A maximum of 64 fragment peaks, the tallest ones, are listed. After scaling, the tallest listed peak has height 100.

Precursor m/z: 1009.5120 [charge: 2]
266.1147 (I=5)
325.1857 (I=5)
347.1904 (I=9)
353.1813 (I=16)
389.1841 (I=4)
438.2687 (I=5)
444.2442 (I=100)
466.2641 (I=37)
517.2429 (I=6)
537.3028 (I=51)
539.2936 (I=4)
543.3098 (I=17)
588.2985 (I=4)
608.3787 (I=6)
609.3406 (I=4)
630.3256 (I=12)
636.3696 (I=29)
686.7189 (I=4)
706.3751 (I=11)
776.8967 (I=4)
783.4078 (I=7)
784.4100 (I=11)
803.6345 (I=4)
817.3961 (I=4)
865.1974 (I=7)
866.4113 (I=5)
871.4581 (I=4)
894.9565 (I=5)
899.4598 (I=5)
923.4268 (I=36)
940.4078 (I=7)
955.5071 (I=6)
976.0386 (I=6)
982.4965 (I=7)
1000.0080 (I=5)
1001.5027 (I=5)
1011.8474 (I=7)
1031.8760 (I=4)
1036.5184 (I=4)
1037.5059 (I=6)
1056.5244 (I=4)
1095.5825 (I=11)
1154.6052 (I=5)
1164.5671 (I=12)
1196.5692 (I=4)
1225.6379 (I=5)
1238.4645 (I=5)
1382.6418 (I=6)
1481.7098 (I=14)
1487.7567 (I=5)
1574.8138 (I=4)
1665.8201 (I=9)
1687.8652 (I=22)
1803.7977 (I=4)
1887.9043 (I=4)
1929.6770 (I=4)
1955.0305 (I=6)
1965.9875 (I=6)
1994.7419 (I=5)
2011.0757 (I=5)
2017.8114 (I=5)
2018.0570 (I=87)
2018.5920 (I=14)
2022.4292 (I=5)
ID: [-17.0265]-QAGLLAVM[+15.9949]AQLGC[+57.0215]YVPAEK (0.99)
Modified residues: cyclisation to pyroglutamate on the N-terminus, oxidation on M8 and carbamidomethylation on C13
Calculated mass: 2017.0013 Da
Precursor mass error: +4.0 ppm
Cleavages seen: 13 of 18
Protein match: DNA mismatch repair protein Msh6 (Msh6, P54276)
Residues: 1144-1162
Organism: Mus musculus
Labelled peaks:
a4	325.1857
y3	347.1904
b4	353.1813
int(AVM[+15.9949]A)	389.1841
a5	438.2687
y4	444.2442
b5	466.2641
b6	537.3028
y5	543.3098
a7	608.3787
b7	636.3696
y6	706.3751
b8	783.4078
y7	866.4113
y8	923.4268
b10	982.4965
y9	1036.5184
b11	1095.5825
y10	1164.5671
y12	1382.6418
y13	1481.7098
y15	1665.8201

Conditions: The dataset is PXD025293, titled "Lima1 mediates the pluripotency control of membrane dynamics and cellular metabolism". Species of origin: Mus musculus. Experimental condition: treatment: proximity-dependent biotinylation of Lima1 interactors; extract: anti-biotin antibody enrichment of biotinylated peptides. Enzymatic digestion was performed using trypsin. Note that the instrument was timsTOF Pro. Peaks come from MaxQuant's processed lists, in which most multiply charged fragments are given as 1+.